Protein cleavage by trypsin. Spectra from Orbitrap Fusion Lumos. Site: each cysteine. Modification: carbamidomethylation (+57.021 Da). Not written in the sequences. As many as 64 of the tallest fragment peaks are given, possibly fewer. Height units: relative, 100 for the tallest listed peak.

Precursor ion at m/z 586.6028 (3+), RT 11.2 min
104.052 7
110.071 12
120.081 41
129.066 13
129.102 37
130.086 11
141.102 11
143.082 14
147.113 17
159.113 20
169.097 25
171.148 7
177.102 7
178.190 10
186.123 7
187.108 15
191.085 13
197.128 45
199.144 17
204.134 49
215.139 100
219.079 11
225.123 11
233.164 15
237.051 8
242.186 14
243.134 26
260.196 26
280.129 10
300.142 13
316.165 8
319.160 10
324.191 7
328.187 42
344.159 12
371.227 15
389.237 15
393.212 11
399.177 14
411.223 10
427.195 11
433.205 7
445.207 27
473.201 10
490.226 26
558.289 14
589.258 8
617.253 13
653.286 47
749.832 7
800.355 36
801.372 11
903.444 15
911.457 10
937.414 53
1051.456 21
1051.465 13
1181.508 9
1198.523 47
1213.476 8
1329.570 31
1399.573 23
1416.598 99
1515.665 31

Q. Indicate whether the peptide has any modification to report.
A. No modification to report.

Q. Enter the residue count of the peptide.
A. Peptide length = 15 residues.

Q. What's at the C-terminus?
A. Lysine [K].

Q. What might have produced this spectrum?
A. EIVSMFNHFYGNDGK (secure)

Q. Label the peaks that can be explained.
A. 104.05: Imm-M | 110.07: Imm-H | 120.08: Imm-F | 129.10: y1-H2O | 130.09: y1-NH3 | 147.11: y1 | 186.12: y2-H2O | 187.11: y2-NH3 | 191.09: SM-CO internal | 204.13: y2 | 215.14: a2 | 219.08: SM internal | 225.12: b2-H2O | 243.13: b2 | 319.16: y3 | 324.19: b3-H2O | 399.18: FNH internal | 411.22: b4-H2O | 433.21: y4 | 473.20: y5-NH3 | 490.23: y5 | 653.29: y6 | 800.36: y7 | 937.41: y8 | 1051.46: y9 | 1181.51: y10-NH3 | 1198.52: y10 | 1329.57: y11 | 1399.57: y12-NH3 | 1416.60: y12 | 1515.67: y13